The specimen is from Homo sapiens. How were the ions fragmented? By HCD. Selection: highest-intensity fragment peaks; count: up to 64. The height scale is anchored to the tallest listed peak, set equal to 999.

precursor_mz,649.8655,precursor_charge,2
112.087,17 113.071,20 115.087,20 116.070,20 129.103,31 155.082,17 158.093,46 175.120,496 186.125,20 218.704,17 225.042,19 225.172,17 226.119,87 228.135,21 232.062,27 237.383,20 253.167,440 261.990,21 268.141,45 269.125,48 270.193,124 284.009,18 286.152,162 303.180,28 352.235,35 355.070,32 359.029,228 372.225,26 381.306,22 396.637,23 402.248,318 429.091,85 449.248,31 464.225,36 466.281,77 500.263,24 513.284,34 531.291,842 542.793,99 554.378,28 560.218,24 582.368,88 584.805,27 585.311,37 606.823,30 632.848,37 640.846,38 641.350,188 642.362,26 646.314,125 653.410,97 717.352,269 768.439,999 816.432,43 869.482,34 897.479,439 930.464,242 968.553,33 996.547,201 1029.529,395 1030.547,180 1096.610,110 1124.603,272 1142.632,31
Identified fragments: 175.120 -> y1 +R; 303.180 -> y2 +Q; 402.248 -> y3 +V; 531.291 -> y4 +E; 646.314 -> y5 +D; 717.352 -> y6 +A; 816.432 -> y7 +V; 930.464 -> y8 +N; 1029.529 -> y9 +V; 270.193 -> b2 +LR; 582.368 -> b5 +VNV; 653.410 -> b6 +A; 768.439 -> b7 +D; 897.479 -> b8 +E; 449.248 -> b8^2; 996.547 -> b9 +V; 1124.603 -> b10 +Q; 158.093 -> y1-NH3; 286.152 -> y2-NH3; 513.284 -> y4-H2O; 584.805 -> y10-NH3^2; 253.167 -> b2-NH3; 352.235 -> b3-NH3; 466.281 -> b4-NH3; 554.378 -> a5; 869.482 -> a8; 968.553 -> a9; 1096.610 -> a10; 640.846 -> parent-H2O^2; 641.350 -> parent-NH3^2; 228.135 -> int VQ; 112.087 -> immonium R-NH3; 585.311 -> y10-NH3^2 isotope
Shortlist: {"LRVNVADEVQR": "99%"}
Modifications: none; Theoretical neutral mass: 1297.7102 Da; Intensity explained: 82%; Source protein: Beta-adducin (ADD2, P35612)